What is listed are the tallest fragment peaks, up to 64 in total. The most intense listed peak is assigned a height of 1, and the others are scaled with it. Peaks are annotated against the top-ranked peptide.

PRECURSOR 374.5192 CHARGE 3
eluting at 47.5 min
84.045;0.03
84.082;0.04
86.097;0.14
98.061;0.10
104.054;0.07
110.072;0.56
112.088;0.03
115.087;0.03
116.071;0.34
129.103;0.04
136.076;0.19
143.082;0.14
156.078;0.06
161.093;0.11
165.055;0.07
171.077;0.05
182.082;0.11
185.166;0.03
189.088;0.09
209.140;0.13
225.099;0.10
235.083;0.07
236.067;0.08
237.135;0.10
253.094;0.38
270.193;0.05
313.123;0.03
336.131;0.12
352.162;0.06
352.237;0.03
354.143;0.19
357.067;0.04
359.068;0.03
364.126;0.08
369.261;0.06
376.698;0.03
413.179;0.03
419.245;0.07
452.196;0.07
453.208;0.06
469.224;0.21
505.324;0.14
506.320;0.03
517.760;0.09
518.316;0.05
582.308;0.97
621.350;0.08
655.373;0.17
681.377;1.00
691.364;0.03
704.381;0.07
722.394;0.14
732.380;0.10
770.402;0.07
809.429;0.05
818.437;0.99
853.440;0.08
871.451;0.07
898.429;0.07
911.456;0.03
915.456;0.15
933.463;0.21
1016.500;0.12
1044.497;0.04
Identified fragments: 86.097 L/I immonium | 104.054 M immonium | 110.072 H immonium | 112.088 R-NH3 immonium | 136.076 Y immonium | 161.093 a2+ | 171.077 b2-H2O+ | 182.082 y1+ | 189.088 b2+ | 209.140 int HV-CO | 225.099 int DH-CO | 237.135 int HV | 253.094 int DH | 270.193 int IR | 313.123 y2+ | 336.131 int TDH-H2O | 352.162 int DHV | 354.143 int TDH | 369.261 int VIR | 452.196 y3-NH3+ | 453.208 int TDHV | 469.224 y3+ | 506.320 int HVIR | 517.760 y8++ | 582.308 y4+ | 681.377 y5+ | 809.429 b7+ | 818.437 y6+ | 915.456 y7-H2O+ | 933.463 y7+ | 1016.500 y8-H2O+
Assignment: STDHVIRMY
Est. probability: 0.99
Mass error: +2.0 ppm
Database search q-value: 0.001
Source protein: Bromodomain and WD repeat-containing protein 1 (BRWD1, Q9NSI6)
Residues: 343-351
Measured neutral mass: 1120.536 Da
Order not fixed by the main ion series: none

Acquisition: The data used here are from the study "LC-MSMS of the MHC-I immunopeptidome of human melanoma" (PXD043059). Species: Homo sapiens. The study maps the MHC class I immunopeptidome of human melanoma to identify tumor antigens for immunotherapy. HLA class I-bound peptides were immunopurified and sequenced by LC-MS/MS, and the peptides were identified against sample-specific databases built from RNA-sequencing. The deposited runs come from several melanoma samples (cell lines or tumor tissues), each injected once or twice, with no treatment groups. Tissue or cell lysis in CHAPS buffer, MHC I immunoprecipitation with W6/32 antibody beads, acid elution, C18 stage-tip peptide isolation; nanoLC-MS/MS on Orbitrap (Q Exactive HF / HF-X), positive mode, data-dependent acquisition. Conditions of this sample: extract: MHC class I immunoprecipitated peptides. Digestion protocol: none (no protease).